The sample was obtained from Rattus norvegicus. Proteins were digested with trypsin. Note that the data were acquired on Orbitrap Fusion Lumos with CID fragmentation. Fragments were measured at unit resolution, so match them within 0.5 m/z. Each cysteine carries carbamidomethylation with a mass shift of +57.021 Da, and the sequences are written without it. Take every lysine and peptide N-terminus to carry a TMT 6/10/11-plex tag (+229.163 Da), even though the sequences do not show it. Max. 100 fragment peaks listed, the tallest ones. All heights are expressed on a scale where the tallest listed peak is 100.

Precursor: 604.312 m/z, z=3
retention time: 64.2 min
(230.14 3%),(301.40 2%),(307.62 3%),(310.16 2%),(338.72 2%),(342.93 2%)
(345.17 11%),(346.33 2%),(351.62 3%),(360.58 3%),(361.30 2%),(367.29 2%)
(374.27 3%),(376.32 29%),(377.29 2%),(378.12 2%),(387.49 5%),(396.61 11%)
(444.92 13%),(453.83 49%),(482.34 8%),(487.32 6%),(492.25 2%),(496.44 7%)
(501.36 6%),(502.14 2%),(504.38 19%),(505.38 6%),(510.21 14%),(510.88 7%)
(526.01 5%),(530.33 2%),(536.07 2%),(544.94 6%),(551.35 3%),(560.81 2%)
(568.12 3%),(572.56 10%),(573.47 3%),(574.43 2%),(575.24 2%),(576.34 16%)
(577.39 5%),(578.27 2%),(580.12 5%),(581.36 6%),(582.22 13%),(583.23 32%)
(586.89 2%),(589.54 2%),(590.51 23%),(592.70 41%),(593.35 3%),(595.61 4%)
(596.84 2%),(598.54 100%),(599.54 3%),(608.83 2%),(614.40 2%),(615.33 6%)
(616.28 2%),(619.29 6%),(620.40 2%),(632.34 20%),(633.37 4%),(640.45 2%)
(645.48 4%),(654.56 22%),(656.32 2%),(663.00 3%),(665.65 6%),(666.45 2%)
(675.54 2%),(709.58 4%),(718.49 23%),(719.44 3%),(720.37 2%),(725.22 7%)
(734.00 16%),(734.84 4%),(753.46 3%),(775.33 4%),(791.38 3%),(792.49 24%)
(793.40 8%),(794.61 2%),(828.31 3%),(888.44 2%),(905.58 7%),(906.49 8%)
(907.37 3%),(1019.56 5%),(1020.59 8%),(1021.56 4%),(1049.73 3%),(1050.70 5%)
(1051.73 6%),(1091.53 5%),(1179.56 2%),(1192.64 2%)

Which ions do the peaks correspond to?
y1 (376.32), y2 (504.38), y3 (632.34), y4 (792.49), y5 (905.58), y6 (1020.59), y7 (1091.53), y8 (1192.64), y10++ (734.00), b1 (345.17), b2 (482.34), b3 (619.29), b5 (791.38), b6 (906.49), b7 (1019.56), b7++ (510.21), b8 (1179.56), b8++ (590.51), b9++ (654.56), b10++ (718.49), y2-NH3 (487.32), b5++ or y4++ (396.61), b6-H2O++ or y5-NH3++ (444.92), precursor-H2O+++ (598.54), y1 isotope (377.29), y2 isotope (505.38), b3 isotope (620.40), y3 isotope (633.37), y4 isotope (793.40), b6 isotope (907.37), y6 isotope (1021.56)

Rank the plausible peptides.
DHHTADLCQQK
Confidence: confident, 99%
Runners-up: -

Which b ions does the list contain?
b1, b2, b3, b5, b6, b7, b8, b9 and b10.

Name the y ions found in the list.
y1, y2, y3, y4, y5, y6, y7, y8 and y10.